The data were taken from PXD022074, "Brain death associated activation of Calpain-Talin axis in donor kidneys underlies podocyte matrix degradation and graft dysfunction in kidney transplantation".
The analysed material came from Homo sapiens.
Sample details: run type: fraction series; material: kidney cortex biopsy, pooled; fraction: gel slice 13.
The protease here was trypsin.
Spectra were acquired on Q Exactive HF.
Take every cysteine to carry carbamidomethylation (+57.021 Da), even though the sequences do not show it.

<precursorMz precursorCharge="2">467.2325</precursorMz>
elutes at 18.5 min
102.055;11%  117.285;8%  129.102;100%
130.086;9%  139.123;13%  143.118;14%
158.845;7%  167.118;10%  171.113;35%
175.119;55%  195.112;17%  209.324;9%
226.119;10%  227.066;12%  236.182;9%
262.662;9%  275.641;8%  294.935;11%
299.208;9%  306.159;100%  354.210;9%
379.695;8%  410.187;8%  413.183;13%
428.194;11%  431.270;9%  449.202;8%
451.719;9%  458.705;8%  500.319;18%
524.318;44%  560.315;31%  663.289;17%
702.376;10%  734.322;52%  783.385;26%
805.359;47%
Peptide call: KAAGQGDMR
P(correct): 0.99
Runners-up: n/a
Theoretical neutral mass: 932.4498 Da | Mass error: +0.7 ppm | Share of listed intensity explained: 34% | Bonds covered: 5 of 8 | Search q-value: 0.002 | Species: Homo sapiens | Neutral mass: 932.450 Da | Order taken from the database: G4-D7
Explained peaks: [(175.119, "y1"), (306.159, "y2"), (663.289, "y6"), (734.322, "y7"), (805.359, "y8")]